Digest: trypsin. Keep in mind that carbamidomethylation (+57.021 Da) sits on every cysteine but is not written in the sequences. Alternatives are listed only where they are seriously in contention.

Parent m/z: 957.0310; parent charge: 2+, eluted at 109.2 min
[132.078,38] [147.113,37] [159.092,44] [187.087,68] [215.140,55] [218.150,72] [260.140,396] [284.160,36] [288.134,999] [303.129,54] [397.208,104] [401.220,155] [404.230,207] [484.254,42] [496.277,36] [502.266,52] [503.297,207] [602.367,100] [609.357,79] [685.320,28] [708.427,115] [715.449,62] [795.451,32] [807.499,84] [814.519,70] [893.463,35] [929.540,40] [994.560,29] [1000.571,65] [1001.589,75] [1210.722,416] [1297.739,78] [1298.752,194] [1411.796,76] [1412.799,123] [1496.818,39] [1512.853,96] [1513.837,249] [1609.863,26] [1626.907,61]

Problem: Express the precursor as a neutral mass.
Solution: 1912.047 Da = 2 × (m/z − 1.00728).

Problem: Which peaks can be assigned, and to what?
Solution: y1 147.113, immonium W 159.092, int(IT) 215.140, y2 218.150, a2 260.140, b2 288.134, int(TNS) 303.129, int(PIAD) 397.208, b3 401.220, y3 404.230, b4-H2O 484.254, int(PIADV) 496.277, b4 502.266, y4 503.297, y5 602.367, int(PIADVL) 609.357, y6 715.449, y7 814.519, y8 929.540, y11 1210.722, y12 1297.739, y13 1411.796, y13 iso1 1412.799, y14 1512.853

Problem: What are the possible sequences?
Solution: TWITNSPIADVLVVWAK
Estimated confidence: 0.99

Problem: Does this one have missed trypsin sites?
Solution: None present.